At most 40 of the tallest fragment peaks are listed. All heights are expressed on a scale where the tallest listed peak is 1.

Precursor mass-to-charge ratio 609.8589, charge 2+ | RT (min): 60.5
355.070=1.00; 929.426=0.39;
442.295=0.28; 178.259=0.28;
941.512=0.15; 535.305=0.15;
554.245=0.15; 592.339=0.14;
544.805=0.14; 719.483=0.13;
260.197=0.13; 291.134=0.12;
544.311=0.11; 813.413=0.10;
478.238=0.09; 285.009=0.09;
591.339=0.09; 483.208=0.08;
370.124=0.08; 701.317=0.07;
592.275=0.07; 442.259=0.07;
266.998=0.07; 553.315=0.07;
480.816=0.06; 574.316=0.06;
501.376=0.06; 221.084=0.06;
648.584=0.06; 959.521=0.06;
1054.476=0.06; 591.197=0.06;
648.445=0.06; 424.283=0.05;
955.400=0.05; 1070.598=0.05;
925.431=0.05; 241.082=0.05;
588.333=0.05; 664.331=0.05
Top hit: QEEIAFLKKL
Chance of being right: 0.99
Lower-ranked matches: -
Modified residues: none
Calculated mass: 1217.7020 Da
Intensity explained: 29%
Cleavages seen: 5 of 9
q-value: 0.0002
What each peak is: 260.197 -> y2, 501.376 -> y4, 648.445 -> y5, 719.483 -> y6, 959.521 -> b8, 544.311 -> b9 2+, 241.082 -> b2-NH3, 370.124 -> b3-NH3, 483.208 -> b4-NH3, 554.245 -> b5-NH3, 701.317 -> b6-NH3, 813.413 -> b7-H2O, 941.512 -> b8-H2O, 1070.598 -> b9-NH3, 535.305 -> b9-H2O 2+

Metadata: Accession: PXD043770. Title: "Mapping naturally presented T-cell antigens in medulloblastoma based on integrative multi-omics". organism=Homo sapiens. The sample: material: brain tumor tissue; clinical group: medulloblastoma; extract: HLA class I immunoprecipitation (W6/32). Undigested sample; no protease applied. Acquisition details: instrument Orbitrap Fusion Lumos, fragmentation CID.